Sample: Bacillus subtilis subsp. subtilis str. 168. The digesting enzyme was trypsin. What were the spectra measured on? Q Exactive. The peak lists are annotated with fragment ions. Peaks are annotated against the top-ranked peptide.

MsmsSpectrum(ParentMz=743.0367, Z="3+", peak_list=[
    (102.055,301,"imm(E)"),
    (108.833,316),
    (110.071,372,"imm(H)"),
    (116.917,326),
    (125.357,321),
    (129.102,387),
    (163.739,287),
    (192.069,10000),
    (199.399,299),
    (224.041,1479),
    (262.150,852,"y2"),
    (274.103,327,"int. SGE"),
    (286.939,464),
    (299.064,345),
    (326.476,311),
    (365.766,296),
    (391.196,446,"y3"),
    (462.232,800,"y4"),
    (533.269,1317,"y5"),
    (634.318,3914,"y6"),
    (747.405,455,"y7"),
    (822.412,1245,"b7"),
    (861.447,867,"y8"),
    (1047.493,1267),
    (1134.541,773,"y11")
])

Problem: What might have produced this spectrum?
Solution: LEHTINNLSASGENLTAAESR [very strong]

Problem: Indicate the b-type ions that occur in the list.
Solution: b7.

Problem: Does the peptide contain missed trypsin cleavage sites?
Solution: None.